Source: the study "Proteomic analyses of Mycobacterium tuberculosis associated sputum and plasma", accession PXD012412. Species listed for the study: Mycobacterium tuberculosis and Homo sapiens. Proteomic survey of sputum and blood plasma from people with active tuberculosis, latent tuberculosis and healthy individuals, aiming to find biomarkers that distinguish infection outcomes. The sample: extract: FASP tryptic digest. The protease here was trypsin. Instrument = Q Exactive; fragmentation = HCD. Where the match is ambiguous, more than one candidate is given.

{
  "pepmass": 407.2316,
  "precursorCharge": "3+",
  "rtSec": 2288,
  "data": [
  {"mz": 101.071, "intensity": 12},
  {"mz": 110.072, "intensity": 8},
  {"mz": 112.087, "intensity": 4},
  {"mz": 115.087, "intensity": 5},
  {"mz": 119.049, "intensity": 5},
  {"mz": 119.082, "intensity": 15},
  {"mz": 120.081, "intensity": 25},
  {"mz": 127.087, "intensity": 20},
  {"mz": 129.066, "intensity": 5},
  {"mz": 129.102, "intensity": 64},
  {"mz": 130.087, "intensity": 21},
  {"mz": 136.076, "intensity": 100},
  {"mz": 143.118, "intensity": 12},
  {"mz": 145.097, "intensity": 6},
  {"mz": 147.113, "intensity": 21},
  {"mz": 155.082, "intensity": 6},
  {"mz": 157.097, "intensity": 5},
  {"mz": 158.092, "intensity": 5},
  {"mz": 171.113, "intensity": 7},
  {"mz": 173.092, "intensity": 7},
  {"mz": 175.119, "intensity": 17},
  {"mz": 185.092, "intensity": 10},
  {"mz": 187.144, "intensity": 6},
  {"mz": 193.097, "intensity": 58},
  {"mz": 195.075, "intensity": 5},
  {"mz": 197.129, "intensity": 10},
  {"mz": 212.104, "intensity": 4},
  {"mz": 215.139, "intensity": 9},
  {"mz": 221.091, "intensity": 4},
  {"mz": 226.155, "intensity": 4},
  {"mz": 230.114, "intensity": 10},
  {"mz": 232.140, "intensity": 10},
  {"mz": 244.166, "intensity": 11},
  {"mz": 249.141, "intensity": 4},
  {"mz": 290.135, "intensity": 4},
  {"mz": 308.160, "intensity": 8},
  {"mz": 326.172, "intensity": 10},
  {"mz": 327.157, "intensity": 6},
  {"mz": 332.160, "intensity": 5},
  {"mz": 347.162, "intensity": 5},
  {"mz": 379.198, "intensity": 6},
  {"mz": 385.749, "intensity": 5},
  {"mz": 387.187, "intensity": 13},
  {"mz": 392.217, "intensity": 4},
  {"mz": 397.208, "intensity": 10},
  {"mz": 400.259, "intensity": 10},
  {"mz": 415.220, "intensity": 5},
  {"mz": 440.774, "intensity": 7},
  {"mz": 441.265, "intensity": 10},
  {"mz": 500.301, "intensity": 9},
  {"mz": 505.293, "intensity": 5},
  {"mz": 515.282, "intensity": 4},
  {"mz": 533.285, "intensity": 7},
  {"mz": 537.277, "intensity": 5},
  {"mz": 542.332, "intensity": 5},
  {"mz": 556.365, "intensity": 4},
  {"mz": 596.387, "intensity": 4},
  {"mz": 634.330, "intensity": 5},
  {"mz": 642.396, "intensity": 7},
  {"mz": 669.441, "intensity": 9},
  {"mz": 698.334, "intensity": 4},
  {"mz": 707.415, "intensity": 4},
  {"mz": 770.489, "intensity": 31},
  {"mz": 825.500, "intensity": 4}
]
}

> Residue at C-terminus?
K (lysine).

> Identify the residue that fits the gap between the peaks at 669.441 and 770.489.
With a residue mass of 101.048, threonine (T) matches the gap of 101.048.

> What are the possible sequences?
GYTQTLRPGVK
Match probability: 0.99

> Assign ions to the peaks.
y1 147.113, y4 400.259, y6 669.441, y7 770.489, y7^2 385.749, y9^2 500.301, b2 221.091, y1-18 129.102, y1-17 130.087, y8-18^2 440.774, y8-17^2 441.265, a2 193.097, imm. Q 101.071, imm. R-17 112.087, imm. Y 136.076